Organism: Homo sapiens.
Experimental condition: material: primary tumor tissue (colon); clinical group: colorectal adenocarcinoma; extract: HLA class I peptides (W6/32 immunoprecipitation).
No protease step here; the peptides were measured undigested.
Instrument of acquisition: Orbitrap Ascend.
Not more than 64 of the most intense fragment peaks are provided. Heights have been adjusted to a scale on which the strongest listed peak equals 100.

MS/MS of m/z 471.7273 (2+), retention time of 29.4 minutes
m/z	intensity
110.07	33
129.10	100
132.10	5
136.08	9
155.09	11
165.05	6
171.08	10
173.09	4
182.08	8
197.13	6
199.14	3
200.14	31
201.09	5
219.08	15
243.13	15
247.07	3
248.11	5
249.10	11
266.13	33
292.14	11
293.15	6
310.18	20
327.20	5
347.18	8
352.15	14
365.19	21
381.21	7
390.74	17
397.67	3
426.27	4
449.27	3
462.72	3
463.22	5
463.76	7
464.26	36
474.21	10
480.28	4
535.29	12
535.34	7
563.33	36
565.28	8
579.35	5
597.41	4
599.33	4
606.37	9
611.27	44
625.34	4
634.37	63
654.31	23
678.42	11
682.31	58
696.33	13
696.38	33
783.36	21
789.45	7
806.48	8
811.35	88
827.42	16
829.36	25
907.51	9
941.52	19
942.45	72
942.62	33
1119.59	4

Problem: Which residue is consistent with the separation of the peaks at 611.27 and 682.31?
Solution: With a residue mass of 71.04, alanine (A) matches the gap of 71.04.

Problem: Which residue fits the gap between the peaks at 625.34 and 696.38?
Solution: Subtraction gives 71.04, which matches the residue mass of alanine (A) (71.04).

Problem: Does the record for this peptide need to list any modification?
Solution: No, none.

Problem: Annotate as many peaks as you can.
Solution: y1 132.10 | y5 625.34 | y6 696.38 | y7 827.42 | b2 247.07 | b4 474.21 | b5 611.27 | b6 682.31 | b7 811.35 | y2-H2O 243.13 | b7-NH3²⁺ 397.67 | a2 219.08 | a6 654.31 | a7 783.36 | parent-H2O²⁺ 462.72 | parent 942.45 | immonium H 110.07

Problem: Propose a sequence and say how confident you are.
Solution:
1) DMARHAEI | almost certain
Another precursor seems to contribute: HQVVVAKY, charge 2, m/z 472.27; its peaks: y1 182.08 | b2 266.13 | y2 310.18 | b3 365.19 | y3 381.21 | b4 464.26 | y4 480.28 | b5 563.33 | y5 579.35 | b6 634.37 | y6 678.42 | y7 806.48